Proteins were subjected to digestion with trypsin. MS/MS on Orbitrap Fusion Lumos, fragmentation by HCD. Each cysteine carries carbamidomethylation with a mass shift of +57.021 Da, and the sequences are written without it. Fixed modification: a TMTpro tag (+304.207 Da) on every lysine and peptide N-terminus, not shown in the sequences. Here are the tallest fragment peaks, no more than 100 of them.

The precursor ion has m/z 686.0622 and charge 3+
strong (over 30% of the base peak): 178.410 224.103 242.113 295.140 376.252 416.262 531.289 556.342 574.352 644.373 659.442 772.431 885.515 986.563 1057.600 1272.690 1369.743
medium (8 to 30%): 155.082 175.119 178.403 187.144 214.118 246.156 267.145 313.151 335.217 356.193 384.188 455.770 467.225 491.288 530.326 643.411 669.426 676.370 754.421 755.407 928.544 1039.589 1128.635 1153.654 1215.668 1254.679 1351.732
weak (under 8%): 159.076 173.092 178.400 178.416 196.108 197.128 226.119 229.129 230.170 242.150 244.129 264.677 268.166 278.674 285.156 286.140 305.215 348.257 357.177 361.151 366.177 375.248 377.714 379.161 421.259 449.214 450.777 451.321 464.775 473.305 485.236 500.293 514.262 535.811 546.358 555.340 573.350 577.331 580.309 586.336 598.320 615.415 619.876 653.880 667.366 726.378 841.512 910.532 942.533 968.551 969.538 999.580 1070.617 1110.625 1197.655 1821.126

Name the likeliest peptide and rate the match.
APTLPGSAATLQLDGLAR
Confidence: 99%
Competing matches: none

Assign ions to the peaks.
155.082 internal-PG; 159.076 internal-SA; 173.092 internal-AT; 175.119 y(1); 224.103 internal-PGS-H2O; 226.119 internal-AAT-H2O; 229.129 y(2)-NH3; 242.113 internal-PGS; 242.150 internal-LQ; 244.129 internal-AAT; 246.156 y(2); 268.166 internal-LPG; 286.140 internal-LDG; 305.215 cleaved tag; 313.151 internal-PGSA; 348.257 a(1); 357.177 internal-QLD; 376.252 b(1); 377.714 y(7)-H2O²⁺; 384.188 internal-PGSAA; 416.262 y(4); 473.305 b(2); 485.236 internal-PGSAAT; 514.262 y(5)-NH3; 531.289 y(5); 546.358 a(3); 556.342 b(3)-H2O; 574.352 b(3); 644.373 y(6); 669.426 b(4)-H2O; 676.370 y(14)-H2O²⁺; 754.421 y(7)-H2O; 755.407 y(7)-NH3; 772.431 y(7); 841.512 b(6); 885.515 y(8); 910.532 b(7)-H2O; 928.544 b(7); 968.551 y(9)-H2O; 969.538 y(9)-NH3; 986.563 y(9); 999.580 b(8); 1039.589 y(10)-H2O; 1057.600 y(10); 1070.617 b(9); 1110.625 y(11)-H2O; 1128.635 y(11); 1153.654 b(10)-H2O; 1197.655 y(12)-H2O; 1215.668 y(12); 1254.679 y(13)-H2O; 1272.690 y(13); 1351.732 y(14)-H2O; 1369.743 y(14)